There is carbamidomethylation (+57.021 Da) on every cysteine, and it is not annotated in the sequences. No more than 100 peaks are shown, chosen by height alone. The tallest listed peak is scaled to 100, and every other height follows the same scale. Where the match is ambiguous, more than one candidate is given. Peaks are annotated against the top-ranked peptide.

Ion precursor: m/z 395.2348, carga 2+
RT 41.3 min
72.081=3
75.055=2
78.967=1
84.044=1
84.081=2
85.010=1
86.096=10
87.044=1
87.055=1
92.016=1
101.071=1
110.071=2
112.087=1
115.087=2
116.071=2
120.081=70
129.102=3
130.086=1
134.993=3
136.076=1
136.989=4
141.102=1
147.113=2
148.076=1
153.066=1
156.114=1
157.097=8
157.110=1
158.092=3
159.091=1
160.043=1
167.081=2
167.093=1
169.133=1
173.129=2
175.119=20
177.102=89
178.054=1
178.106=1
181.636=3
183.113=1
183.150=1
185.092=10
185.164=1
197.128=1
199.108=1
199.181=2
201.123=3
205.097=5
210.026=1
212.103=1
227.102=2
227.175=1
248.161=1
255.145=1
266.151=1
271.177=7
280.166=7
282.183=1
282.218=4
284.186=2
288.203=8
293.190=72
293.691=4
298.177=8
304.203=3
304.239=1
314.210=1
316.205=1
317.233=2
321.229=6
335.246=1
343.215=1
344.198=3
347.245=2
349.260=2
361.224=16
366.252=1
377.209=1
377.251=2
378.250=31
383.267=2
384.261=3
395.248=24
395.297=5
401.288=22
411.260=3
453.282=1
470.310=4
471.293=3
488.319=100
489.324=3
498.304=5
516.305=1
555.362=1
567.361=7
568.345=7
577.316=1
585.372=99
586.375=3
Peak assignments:
  86.096 immonium L/I
  112.087 immonium R-NH3
  120.081 immonium F
  157.097 int. PS-CO
  157.110 y1-H2O
  158.092 y1-NH3
  167.081 int. PS-H2O
  173.129 int. SL-CO
  175.119 y1
  177.102 a2
  178.106 a2 isotope
  183.113 int. SL-H2O
  185.092 int. PS
  199.181 int. LL-CO
  201.123 int. SL
  205.097 b2
  227.175 int. LL
  271.177 y2-NH3
  280.166 int. PSL-H2O
  284.186 y5-H2O 2+
  288.203 y2
  293.190 y5 2+
  293.691 y5 2+ isotope
  298.177 int. PSL
  314.210 int. SLL
  384.261 y3-NH3
  401.288 y3
  411.260 int. PSLL
  470.310 y4-H2O
  471.293 y4-NH3
  488.319 y4
  489.324 y4 isotope
  567.361 y5-H2O
  568.345 y5-NH3
  585.372 y5
  586.375 y5 isotope
Candidate: GFPSLLR, 98%
PTMs: none | Elemental formula: C37H60N10O9 | Explained intensity: 78% | Bonds covered: 5 of 6 | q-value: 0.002 | Protein: Tripartite motif-containing protein 29 (Trim29, Q8R2Q0) | Organism: Mus musculus | Neutral mass: 788.455 Da | Residues whose order the peaks leave open: G1-F2

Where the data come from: This one is from Mus musculus. The sample: material: keratinocytes; genotype: Cre-inducible TurboID-MAP3K1 transgenic. The protease here was trypsin. Instrument: Orbitrap Eclipse; fragmentation: HCD.